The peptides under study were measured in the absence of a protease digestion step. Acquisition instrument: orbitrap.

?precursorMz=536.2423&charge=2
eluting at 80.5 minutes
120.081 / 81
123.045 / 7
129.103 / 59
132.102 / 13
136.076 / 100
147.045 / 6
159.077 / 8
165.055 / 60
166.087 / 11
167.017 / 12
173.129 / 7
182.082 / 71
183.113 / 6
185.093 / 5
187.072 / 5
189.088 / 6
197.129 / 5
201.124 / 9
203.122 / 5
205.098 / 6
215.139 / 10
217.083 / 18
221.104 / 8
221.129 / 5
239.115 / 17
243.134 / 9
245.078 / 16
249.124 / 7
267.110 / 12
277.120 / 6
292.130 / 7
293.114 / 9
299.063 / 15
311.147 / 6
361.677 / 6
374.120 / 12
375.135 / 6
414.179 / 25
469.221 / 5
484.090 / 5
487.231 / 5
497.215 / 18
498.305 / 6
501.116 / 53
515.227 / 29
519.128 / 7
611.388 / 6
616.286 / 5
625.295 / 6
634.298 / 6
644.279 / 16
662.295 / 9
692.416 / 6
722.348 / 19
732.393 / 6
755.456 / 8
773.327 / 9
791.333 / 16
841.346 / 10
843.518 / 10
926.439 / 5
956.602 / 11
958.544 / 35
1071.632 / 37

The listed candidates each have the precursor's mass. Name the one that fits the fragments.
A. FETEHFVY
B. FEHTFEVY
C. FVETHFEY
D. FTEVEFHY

Choose B, FEHTFEVY. Series b and y, matched ions: 4 for A, 6 for B, 1 for C and 2 for D.

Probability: 99%
Matched peaks: [(182.082, "y1"), (277.120, "b2"), (414.179, "b3"), (515.227, "b4"), (662.295, "b5"), (791.333, "b6"), (497.215, "b4-18"), (644.279, "b5-18"), (773.327, "b6-18"), (249.124, "a2"), (487.231, "a4"), (634.298, "a5"), (120.081, "imm. F"), (136.076, "imm. Y")]